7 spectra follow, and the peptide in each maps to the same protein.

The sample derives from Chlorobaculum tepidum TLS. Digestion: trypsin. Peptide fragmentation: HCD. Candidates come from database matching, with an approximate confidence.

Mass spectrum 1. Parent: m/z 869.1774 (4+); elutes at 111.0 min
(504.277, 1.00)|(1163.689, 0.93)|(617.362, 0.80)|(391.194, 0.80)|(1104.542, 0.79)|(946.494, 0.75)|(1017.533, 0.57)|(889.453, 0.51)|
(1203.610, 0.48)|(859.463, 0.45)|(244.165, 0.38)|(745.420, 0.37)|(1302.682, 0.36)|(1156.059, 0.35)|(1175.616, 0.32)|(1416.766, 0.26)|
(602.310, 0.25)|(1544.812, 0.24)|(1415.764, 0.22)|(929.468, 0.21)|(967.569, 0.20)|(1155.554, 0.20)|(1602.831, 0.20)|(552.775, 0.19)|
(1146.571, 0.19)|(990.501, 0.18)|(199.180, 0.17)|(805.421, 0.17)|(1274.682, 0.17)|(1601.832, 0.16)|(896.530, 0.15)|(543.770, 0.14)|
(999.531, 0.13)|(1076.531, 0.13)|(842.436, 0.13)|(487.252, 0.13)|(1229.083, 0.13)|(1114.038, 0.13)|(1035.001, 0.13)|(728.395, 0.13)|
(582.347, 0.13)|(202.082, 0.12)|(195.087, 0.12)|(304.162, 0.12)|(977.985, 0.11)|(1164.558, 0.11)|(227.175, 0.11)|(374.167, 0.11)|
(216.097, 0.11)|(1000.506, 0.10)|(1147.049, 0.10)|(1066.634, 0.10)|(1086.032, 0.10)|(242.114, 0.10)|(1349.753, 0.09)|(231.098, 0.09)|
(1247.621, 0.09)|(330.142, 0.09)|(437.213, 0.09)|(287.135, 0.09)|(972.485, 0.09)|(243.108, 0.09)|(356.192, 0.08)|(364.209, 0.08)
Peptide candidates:
1. ILNRYNDTNVVIEGHTDNTGTEASNQILSER (confidence 99%)
Peak labels:
304.162  y2
391.194  y3
504.277  y4
617.362  y5
745.420  y6
859.463  y7
946.494  y8
1017.533  y9
1146.571  y10
1247.621  y11
227.175  b2
889.453  b7
990.501  b8
1104.542  b9
552.775  b9 2+
1203.610  b10
602.310  b10 2+
1302.682  b11
1415.764  b12
1544.812  b13
1601.832  b14
977.985  b17 2+
1035.001  b18 2+
1114.038  b20 2+
1164.558  b21 2+
1229.083  b22 2+
287.135  y2-NH3
374.167  y3-NH3
487.252  y4-NH3
728.395  y6-NH3
364.209  y6-H2O 2+
842.436  y7-NH3
929.468  y8-NH3
999.531  y9-H2O
1000.506  y9-NH3
972.485  b8-H2O
543.770  b9-H2O 2+
1076.531  b19-H2O 2+
1155.554  b21-H2O 2+
1156.059  b21-NH3 2+
199.180  a2
1175.616  a10
1274.682  a11
195.087  internal-GH
202.082  internal-SN
216.097  internal-TN
231.098  internal-TE
243.108  internal-NQ
330.142  internal-SNQ
356.192  internal-NQI
437.213  internal-IEGH
1416.766  b12 13C
1602.831  b14 13C

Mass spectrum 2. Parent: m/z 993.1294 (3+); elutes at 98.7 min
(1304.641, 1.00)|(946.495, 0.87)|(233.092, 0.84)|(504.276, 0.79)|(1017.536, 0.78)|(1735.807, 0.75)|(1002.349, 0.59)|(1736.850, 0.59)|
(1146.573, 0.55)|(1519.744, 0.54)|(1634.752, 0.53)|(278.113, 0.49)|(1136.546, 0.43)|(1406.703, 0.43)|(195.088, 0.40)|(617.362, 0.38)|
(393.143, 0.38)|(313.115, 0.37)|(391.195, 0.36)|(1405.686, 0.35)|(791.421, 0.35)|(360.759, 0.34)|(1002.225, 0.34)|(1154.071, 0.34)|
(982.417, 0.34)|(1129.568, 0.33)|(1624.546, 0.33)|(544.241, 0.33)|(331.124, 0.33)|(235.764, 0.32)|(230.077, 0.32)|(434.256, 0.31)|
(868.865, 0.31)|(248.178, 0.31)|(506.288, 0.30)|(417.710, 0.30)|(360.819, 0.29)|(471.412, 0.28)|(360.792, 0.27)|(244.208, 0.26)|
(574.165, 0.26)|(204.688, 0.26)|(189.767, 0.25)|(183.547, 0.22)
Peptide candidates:
1. YNDTNVVIEGHTDNTGTEASNQILSER (confidence 99%)
Peak labels:
391.195  y3
504.276  y4
617.362  y5
946.495  y8
1017.536  y9
1146.573  y10
1304.641  y12
1405.686  y13
1519.744  y14
1634.752  y15
1735.807  y16
278.113  b2
393.143  b3
195.088  internal-GH
230.077  internal-ND
313.115  internal-NDT-H2O
331.124  internal-NDT

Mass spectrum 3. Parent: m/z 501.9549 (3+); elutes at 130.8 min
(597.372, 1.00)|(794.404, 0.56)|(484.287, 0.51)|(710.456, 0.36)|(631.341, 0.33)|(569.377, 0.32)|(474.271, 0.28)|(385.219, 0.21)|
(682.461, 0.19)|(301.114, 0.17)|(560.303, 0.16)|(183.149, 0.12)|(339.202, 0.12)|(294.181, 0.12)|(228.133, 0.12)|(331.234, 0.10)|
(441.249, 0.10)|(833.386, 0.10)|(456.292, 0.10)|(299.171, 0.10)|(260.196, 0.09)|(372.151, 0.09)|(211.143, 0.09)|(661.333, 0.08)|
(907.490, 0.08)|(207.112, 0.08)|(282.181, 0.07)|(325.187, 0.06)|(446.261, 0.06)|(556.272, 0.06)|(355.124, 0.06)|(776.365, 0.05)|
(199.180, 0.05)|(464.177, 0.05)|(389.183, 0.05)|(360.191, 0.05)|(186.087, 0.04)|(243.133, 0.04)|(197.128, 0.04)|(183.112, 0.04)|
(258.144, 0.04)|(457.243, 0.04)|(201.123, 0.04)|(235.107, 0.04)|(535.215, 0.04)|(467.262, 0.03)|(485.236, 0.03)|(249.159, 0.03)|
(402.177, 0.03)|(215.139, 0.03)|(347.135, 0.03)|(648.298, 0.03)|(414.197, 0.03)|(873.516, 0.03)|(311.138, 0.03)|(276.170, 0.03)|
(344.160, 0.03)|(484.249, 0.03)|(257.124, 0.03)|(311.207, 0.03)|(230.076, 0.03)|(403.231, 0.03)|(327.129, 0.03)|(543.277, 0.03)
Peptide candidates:
1. RVEVLIYANDALK (confidence 99%)
Peak labels:
260.196  y2
331.234  y3
446.261  y4
560.303  y5
631.341  y6
794.404  y7
907.490  y8
385.219  b3
484.287  b4
597.372  b5
710.456  b6
873.516  b7
543.277  y5-NH3
467.262  b4-NH3
456.292  a4
569.377  a5
682.461  a6
186.087  internal-AN
207.112  internal-YA-CO
230.076  internal-ND
235.107  internal-YA
301.114  internal-AND
372.151  internal-ANDA
414.197  internal-NDAL
464.177  internal-YAND
Likely interfering peptide: LNAAADLGNGYFFK, charge 3, m/z 500.92; its peaks: b2 228.133, y2 294.181, b3 299.171, b5 441.249, b6 556.272, y5 661.333

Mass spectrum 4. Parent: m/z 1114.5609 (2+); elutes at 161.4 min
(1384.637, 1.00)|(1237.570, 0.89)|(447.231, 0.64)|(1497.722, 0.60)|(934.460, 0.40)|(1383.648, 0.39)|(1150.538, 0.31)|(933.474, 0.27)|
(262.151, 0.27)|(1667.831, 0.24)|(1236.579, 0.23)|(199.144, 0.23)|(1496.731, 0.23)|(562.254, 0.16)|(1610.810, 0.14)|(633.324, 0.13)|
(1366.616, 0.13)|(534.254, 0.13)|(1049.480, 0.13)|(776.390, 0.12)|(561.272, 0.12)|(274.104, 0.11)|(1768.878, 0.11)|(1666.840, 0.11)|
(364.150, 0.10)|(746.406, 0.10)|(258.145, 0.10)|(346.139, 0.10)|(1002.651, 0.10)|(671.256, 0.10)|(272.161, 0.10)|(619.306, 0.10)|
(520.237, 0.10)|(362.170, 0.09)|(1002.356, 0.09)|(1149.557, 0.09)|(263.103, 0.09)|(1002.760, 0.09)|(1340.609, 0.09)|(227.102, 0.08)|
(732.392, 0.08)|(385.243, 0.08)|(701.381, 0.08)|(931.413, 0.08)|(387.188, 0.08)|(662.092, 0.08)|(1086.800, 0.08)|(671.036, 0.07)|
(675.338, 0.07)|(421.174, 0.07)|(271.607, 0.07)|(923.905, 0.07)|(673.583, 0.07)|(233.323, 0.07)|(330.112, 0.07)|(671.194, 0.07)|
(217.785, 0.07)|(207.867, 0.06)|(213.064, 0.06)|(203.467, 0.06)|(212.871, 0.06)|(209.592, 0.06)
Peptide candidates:
1. VVFDTGLLFSTDSATLNANSR (confidence 99%)
Peak labels:
262.151  y2
447.231  y4
561.272  y5
933.474  y9
1149.557  y11
1236.579  y12
1383.648  y13
1496.731  y14
1666.840  y16
199.144  b2
619.306  b6
732.392  b7
1366.616  y13-NH3
272.161  internal-TGL
274.104  internal-DTG
346.139  internal-FDT-H2O
362.170  internal-VFD
364.150  internal-FDT
385.243  internal-TGLL
387.188  internal-DTGL
421.174  internal-FDTG

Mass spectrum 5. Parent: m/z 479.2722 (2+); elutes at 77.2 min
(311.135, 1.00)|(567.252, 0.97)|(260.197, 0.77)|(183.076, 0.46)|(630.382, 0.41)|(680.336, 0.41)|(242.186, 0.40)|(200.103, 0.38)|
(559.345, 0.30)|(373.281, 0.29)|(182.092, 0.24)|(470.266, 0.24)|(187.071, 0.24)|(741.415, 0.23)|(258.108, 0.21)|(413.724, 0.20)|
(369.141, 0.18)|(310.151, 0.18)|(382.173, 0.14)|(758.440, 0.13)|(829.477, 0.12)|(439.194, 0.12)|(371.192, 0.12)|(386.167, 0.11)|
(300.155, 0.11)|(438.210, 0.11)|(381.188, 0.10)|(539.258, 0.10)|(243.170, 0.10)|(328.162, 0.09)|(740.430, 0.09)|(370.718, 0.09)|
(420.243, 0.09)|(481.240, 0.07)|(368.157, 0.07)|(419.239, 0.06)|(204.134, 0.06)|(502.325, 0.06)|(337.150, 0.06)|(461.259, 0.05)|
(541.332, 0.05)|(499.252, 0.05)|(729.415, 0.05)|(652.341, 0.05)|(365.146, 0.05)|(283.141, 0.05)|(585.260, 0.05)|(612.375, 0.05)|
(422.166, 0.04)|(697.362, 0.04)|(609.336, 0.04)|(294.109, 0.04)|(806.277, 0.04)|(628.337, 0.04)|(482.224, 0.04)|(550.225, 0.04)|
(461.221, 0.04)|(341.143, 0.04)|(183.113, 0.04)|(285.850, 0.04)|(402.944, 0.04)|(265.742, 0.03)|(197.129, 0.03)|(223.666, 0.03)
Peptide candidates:
1. QAQAGELKL (confidence 99%)
Peak labels:
260.197  y2
373.281  y3
502.325  y4
559.345  y5
630.382  y6
758.440  y7
829.477  y8
200.103  b2
328.162  b3
585.260  b6
413.724  b8 2+
242.186  y2-H2O
243.170  y2-NH3
541.332  y5-H2O
612.375  y6-H2O
740.430  y7-H2O
741.415  y7-NH3
370.718  y7-H2O 2+
182.092  b2-H2O
183.076  b2-NH3
310.151  b3-H2O
311.135  b3-NH3
381.188  b4-H2O
382.173  b4-NH3
438.210  b5-H2O
439.194  b5-NH3
567.252  b6-H2O
680.336  b7-H2O
470.266  precursor-H2O 2+
187.071  internal-GE
258.108  internal-AGE
300.155  internal-GEL
371.192  internal-AGEL
386.167  internal-QAGE

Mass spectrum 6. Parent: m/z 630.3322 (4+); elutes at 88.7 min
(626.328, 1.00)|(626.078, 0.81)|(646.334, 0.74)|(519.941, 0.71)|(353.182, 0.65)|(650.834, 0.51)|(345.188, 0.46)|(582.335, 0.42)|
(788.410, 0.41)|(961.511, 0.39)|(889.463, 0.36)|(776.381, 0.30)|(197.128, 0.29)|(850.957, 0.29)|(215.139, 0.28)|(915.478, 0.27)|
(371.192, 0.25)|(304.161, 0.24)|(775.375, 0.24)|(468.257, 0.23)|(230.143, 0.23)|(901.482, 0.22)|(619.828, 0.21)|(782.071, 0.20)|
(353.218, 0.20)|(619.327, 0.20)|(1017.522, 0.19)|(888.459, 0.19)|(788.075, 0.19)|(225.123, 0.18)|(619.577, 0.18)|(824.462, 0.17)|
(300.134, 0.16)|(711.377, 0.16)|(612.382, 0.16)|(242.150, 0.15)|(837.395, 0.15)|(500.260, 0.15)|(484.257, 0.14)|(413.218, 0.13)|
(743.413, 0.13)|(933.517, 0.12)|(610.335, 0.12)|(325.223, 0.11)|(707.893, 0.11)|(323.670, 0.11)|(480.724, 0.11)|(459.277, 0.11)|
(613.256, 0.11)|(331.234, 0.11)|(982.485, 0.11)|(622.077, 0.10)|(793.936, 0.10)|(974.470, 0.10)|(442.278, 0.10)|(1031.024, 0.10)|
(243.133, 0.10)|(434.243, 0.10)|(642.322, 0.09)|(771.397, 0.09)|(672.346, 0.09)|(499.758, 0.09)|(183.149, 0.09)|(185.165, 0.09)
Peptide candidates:
1. RLTAIGYGETRPVATNETEAGRR (confidence 99%)
Peak labels:
459.277  y4
230.143  y4 2+
345.188  y6 2+
650.834  y12 2+
519.941  y14 3+
982.485  y18 2+
788.075  y22 3+
442.278  b4
612.382  b6
961.511  b9
707.893  b13 2+
743.413  b14 2+
793.936  b15 2+
850.957  b16 2+
915.478  b17 2+
782.071  b22 3+
672.346  y6-NH3
642.322  y12-NH3 2+
933.517  a9
626.078  precursor-NH3 4+
242.150  internal-AIG
626.328  precursor-NH3 4+ 13C
788.410  y22 3+ 13C
Likely interfering peptide: ELQLEPM(ox)VQR, charge 2, m/z 629.83; its peaks: b2 243.133, b3 371.192, y5 646.334, y6 775.375, y7 888.459

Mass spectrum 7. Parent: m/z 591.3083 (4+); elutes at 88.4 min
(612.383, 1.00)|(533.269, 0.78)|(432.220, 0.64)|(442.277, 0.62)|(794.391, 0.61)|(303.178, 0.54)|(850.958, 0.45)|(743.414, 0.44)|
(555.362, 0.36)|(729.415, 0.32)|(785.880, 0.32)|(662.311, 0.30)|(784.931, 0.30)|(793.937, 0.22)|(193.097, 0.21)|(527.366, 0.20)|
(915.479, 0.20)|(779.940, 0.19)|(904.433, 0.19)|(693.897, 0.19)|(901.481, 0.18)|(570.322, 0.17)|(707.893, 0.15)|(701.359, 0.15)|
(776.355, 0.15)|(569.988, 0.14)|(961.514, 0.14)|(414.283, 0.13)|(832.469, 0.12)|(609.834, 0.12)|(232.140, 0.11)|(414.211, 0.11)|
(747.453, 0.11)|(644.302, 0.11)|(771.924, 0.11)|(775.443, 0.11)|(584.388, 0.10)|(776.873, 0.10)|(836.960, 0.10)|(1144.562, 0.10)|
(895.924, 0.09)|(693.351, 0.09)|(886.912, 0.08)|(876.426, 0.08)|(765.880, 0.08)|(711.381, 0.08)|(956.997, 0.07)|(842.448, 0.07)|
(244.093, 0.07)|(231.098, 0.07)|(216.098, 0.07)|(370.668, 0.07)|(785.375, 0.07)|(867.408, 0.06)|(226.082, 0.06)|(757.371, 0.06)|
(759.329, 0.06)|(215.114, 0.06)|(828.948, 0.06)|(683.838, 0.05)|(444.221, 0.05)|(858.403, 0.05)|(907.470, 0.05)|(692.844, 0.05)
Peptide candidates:
1. RLTAIGYGETRPVATNETEAGR (confidence 99%)
Peak labels:
232.140  y2
303.178  y3
432.220  y4
533.269  y5
662.311  y6
776.355  y7
1144.562  y11
701.359  y13 2+
765.880  y14 2+
794.391  y15 2+
904.433  y17 2+
442.277  b4
555.362  b5
612.383  b6
775.443  b7
832.469  b8
961.514  b9
609.834  b11 2+
707.893  b13 2+
743.414  b14 2+
793.937  b15 2+
850.958  b16 2+
915.479  b17 2+
215.114  y2-NH3
414.211  y4-H2O
644.302  y6-H2O
759.329  y7-NH3
692.844  y13-NH3 2+
757.371  y14-NH3 2+
785.880  y15-NH3 2+
867.408  y16-NH3 2+
895.924  y17-NH3 2+
784.931  b15-H2O 2+
842.448  b16-NH3 2+
956.997  b18-H2O 2+
414.283  a4
527.366  a5
584.388  a6
747.453  a7
216.098  internal-TN
226.082  internal-NE-H2O
231.098  internal-ET
244.093  internal-NE
444.221  internal-GETR

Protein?
OmpA family protein (CT1353, Q8KCR0).

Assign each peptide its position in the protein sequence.
VVFDTGLLFSTDSATLNANSR (106-126), ILNRYNDTNVVIEGHTDNTGTEASNQILSER (135-165), YNDTNVVIEGHTDNTGTEASNQILSER (139-165), RLTAIGYGETRPVATNETEAGR (183-204), RLTAIGYGETRPVATNETEAGRR (183-205), RVEVLIYANDALK (209-221), QAQAGELKL (223-231).

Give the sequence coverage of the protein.
That is 97 of 231 residues, so 42%.